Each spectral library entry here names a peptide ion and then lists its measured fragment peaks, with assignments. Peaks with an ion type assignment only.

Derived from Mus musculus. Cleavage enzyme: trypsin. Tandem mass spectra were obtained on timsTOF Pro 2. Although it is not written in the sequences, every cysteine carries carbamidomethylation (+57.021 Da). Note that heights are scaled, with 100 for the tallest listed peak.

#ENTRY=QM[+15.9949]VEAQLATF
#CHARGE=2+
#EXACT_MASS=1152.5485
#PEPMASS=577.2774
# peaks
249.120 11 = y2-H2O,
259.072 21 = b2-NH3,
276.096 25 = b2,
320.156 100 = y3-H2O,
329.143 29 = int EAQ,
338.163 12 = y3,
375.163 20 = b3,
433.238 60 = y4-H2O,
504.203 11 = b4,
558.220 12 = b5-NH3,
561.300 11 = y5-H2O,
575.243 29 = b5,
632.333 15 = y6-H2O,
798.377 21 = b7-H2O,
860.448 10 = y8-H2O
Conf.: 99%

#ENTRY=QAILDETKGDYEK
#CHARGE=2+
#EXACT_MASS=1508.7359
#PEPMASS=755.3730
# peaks
258.142 8 = y2-H2O,
276.154 6 = y2,
313.183 35 = b3,
524.265 7 = b5-NH3,
541.306 8 = b5,
593.260 9 = y5-H2O,
611.261 5 = y5,
746.361 28 = parent-H2O^2+,
746.865 100 = parent-NH3^2+,
771.399 11 = b7,
840.404 8 = y7,
969.459 13 = y8,
1066.472 7 = y9-H2O,
1084.477 48 = y9,
1179.549 7 = y10-H2O,
1310.633 10 = y11,
1346.604 6 = b12-NH3
Conf.: 99%

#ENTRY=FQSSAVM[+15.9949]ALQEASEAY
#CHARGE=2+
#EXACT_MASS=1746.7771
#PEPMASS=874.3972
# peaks
276.135 75 = b2,
363.170 28 = b3,
382.158 43 = y3,
442.230 39 = int ALQE,
469.187 36 = y4,
521.233 47 = b5,
620.304 88 = b6,
797.328 84 = y7,
838.372 100 = b8,
933.455 32 = b9-H2O,
951.459 94 = b9,
1209.563 33 = y11-H2O,
1349.625 50 = b13-NH3
Conf.: 99%